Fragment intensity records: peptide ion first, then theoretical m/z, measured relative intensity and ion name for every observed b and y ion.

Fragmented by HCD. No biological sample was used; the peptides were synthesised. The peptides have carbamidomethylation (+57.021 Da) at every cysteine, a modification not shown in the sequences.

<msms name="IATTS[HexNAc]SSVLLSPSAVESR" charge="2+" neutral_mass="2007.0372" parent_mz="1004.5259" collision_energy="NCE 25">
<ms2>
<peak mz="185.128" intensity="0.010" assignment="b2"/>
<peak mz="262.151" intensity="0.040" assignment="y2"/>
<peak mz="286.176" intensity="0.010" assignment="b3"/>
<peak mz="387.224" intensity="0.010" assignment="b4"/>
<peak mz="391.194" intensity="0.070" assignment="y3"/>
<peak mz="490.262" intensity="0.050" assignment="y4"/>
<peak mz="561.299" intensity="0.050" assignment="y5"/>
<peak mz="648.331" intensity="0.050" assignment="y6"/>
<peak mz="745.384" intensity="0.710" assignment="y7"/>
<peak mz="811.418" intensity="0.040" assignment="y14++"/>
<peak mz="832.416" intensity="1.000" assignment="y8"/>
<peak mz="945.500" intensity="0.550" assignment="y9"/>
<peak mz="1058.584" intensity="0.610" assignment="y10"/>
<peak mz="1157.652" intensity="0.160" assignment="y11"/>
<peak mz="1244.684" intensity="0.120" assignment="y12"/>
<peak mz="1331.717" intensity="0.110" assignment="y13"/>
</ms2>
</msms>

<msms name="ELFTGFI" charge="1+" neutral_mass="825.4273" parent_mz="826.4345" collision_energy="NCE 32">
<ms2>
<peak mz="243.134" intensity="1.000" assignment="b2"/>
<peak mz="279.170" intensity="0.450" assignment="y2"/>
<peak mz="336.192" intensity="0.090" assignment="y3"/>
<peak mz="390.202" intensity="0.350" assignment="b3"/>
<peak mz="437.239" intensity="0.100" assignment="y4"/>
<peak mz="491.250" intensity="0.100" assignment="b4"/>
<peak mz="548.271" intensity="0.270" assignment="b5"/>
<peak mz="584.308" intensity="0.100" assignment="y5"/>
<peak mz="695.340" intensity="0.100" assignment="b6"/>
</ms2>
</msms>

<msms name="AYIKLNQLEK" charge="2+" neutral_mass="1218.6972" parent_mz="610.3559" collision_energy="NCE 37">
<ms2>
<peak mz="147.113" intensity="0.330" assignment="y1"/>
<peak mz="235.108" intensity="1.000" assignment="b2"/>
<peak mz="276.155" intensity="0.200" assignment="y2"/>
<peak mz="348.192" intensity="0.090" assignment="b3"/>
<peak mz="389.239" intensity="0.190" assignment="y3"/>
<peak mz="436.764" intensity="0.240" assignment="y7++"/>
<peak mz="493.306" intensity="0.110" assignment="y8++"/>
<peak mz="517.298" intensity="0.120" assignment="y4"/>
<peak mz="574.837" intensity="0.050" assignment="y9++"/>
<peak mz="589.371" intensity="0.140" assignment="b5"/>
<peak mz="631.341" intensity="0.450" assignment="y5"/>
<peak mz="703.414" intensity="0.050" assignment="b6"/>
<peak mz="744.425" intensity="0.860" assignment="y6"/>
<peak mz="831.472" intensity="0.130" assignment="b7"/>
<peak mz="872.520" intensity="0.860" assignment="y7"/>
<peak mz="985.604" intensity="0.400" assignment="y8"/>
</ms2>
</msms>

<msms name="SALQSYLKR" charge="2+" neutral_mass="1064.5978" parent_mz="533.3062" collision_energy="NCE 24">
<ms2>
<peak mz="159.076" intensity="0.190" assignment="b2"/>
<peak mz="175.119" intensity="0.170" assignment="y1"/>
<peak mz="272.160" intensity="0.240" assignment="b3"/>
<peak mz="303.214" intensity="0.100" assignment="y2"/>
<peak mz="397.730" intensity="0.220" assignment="y6++"/>
<peak mz="400.219" intensity="0.100" assignment="b4"/>
<peak mz="416.298" intensity="0.090" assignment="y3"/>
<peak mz="454.272" intensity="1.000" assignment="y7++"/>
<peak mz="487.251" intensity="0.020" assignment="b5"/>
<peak mz="489.790" intensity="0.170" assignment="y8++"/>
<peak mz="579.361" intensity="0.200" assignment="y4"/>
<peak mz="650.314" intensity="0.020" assignment="b6"/>
<peak mz="666.393" intensity="0.770" assignment="y5"/>
<peak mz="763.398" intensity="0.020" assignment="b7"/>
<peak mz="794.452" intensity="0.650" assignment="y6"/>
<peak mz="907.536" intensity="0.240" assignment="y7"/>
</ms2>
</msms>

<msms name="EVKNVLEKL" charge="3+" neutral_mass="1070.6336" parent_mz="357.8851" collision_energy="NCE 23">
<ms2>
<peak mz="132.102" intensity="0.124" assignment="y1"/>
<peak mz="229.118" intensity="0.045" assignment="b2"/>
<peak mz="251.665" intensity="0.146" assignment="y4++"/>
<peak mz="260.197" intensity="0.618" assignment="y2"/>
<peak mz="301.200" intensity="0.067" assignment="y5++"/>
<peak mz="342.208" intensity="0.191" assignment="b6++"/>
<peak mz="357.213" intensity="0.360" assignment="b3"/>
<peak mz="389.239" intensity="0.989" assignment="y3"/>
<peak mz="422.269" intensity="0.146" assignment="y7++"/>
<peak mz="470.777" intensity="0.045" assignment="b8++"/>
<peak mz="471.256" intensity="0.090" assignment="b4"/>
<peak mz="471.803" intensity="0.034" assignment="y8++"/>
<peak mz="502.324" intensity="0.663" assignment="y4"/>
<peak mz="570.325" intensity="0.180" assignment="b5"/>
<peak mz="601.392" intensity="1.000" assignment="y5"/>
<peak mz="715.435" intensity="0.022" assignment="y6"/>
</ms2>
</msms>